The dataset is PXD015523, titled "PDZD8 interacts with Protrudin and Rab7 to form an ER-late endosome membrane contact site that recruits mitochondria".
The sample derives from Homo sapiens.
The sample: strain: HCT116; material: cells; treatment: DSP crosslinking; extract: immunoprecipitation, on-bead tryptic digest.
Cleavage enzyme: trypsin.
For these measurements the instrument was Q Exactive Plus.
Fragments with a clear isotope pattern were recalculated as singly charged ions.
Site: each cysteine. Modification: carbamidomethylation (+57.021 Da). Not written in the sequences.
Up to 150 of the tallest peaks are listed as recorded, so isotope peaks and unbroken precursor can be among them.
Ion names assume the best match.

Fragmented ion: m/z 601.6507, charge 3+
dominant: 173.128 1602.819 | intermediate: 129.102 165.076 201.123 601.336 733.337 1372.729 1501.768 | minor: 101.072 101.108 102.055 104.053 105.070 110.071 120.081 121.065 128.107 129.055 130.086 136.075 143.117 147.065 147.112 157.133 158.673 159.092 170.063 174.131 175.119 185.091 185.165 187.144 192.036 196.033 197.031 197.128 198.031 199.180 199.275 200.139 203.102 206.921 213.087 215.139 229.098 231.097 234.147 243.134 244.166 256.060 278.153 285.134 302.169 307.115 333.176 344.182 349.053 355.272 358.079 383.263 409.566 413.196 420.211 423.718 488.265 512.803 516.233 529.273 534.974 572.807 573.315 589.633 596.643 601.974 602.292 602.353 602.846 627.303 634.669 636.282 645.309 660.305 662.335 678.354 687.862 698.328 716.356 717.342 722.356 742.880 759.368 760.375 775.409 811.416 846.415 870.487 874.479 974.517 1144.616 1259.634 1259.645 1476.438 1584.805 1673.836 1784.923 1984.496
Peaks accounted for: y1 +K 147.11 | y3 +GE 333.18 | y4 +S 420.21 | y6 +SE 636.28 | y7 +P 733.34 | y8 +I 846.42 | y8++ 423.72 | y9 +K 974.52 | y11 +GL 1144.62 | y11++ 572.81 | y12 +D 1259.65 | y13 +L 1372.73 | y14 +E 1501.77 | y15 +T 1602.82 | b2 +SL 201.12 | b3 +T 302.17 | y1-H2O 129.10 | y1-NH3 130.09 | y13-NH3++ 678.35 | y14-NH3++ 742.88 | y15-H2O 1584.81 | b4-H2O 413.20 | b7-H2O 698.33 | b8-H2O 811.42 | a2 173.13 | internal-PS 185.09 | internal-LT-CO 187.14 | internal-LT-H2O 197.13 | internal-TE-CO 203.10 | internal-TE-H2O 213.09 | internal-LT 215.14 | internal-TE 231.10 | internal-EL 243.13 | internal-LTE 344.18 | internal-LKI 355.27 | immonium K 101.11 | immonium E 102.06 | a2 13C 174.13
Possible sequences:
  SLTELDGLKIPSESGEK (confidence 0.99)
Elemental formula: C77H131N19O30 | Matched intensity: 70% | Bond coverage: 12 of 16 | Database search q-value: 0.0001 | Source protein: Oxysterol-binding protein 2 (OSBP2, Q969R2)